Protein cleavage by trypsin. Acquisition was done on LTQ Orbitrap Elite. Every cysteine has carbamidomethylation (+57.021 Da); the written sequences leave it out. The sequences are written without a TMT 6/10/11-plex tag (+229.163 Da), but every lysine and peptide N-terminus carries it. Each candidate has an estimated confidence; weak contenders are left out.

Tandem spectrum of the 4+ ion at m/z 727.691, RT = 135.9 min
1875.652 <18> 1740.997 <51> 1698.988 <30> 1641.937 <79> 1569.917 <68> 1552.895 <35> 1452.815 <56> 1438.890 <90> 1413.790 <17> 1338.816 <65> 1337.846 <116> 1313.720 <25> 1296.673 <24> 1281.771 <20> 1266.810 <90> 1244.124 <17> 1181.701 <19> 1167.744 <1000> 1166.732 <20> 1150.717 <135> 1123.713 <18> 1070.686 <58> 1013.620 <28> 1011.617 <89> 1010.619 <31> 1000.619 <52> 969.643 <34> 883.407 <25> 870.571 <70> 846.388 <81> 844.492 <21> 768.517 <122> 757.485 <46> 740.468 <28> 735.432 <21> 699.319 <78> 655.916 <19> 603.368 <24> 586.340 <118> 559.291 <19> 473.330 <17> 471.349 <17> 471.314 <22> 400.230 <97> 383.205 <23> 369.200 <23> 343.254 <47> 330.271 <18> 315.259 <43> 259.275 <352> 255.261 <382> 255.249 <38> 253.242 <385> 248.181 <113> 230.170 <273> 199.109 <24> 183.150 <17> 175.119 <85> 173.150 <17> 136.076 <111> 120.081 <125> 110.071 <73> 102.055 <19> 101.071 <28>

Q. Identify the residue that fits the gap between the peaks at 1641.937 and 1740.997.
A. A residue mass of 99.068, that of valine (V), matches the observed gap of 99.060.

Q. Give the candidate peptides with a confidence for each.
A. {"IQDKGPLQMTAVPTVLKPQR": 0.99}

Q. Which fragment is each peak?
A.
  101.071 immonium Q
  175.119 y1
  199.109 internal PT
  230.170 tag ion
  315.259 a1
  343.254 b1
  383.205 y3-NH3
  400.230 y3
  471.314 b2
  471.349 internal LK
  586.340 b3
  735.432 b9 2+
  740.468 y4-NH3
  757.485 y4
  768.517 internal PTVLK
  870.571 y5
  969.643 y6
  1000.619 b5
  1070.686 y7
  1150.717 y8-NH3
  1167.744 y8
  1266.810 y9
  1337.846 y10
  1338.816 b8
  1438.890 y11
  1452.815 b9-NH3
  1552.895 b10-H2O
  1641.937 b11
  1740.997 b12

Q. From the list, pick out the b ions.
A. b1, b2, b3, b5, b8, b9, b11 and b12.

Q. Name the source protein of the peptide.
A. Uncharacterized protein (MGAL_10B033650, A0A8B6G177), residues 168 to 187.

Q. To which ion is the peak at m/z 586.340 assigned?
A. m/z 586.340 is identified as b3, representing the first 3 residues (IQD), charge 1+.

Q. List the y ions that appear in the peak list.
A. y1, y3, y4, y5, y6, y7, y8, y9, y10 and y11.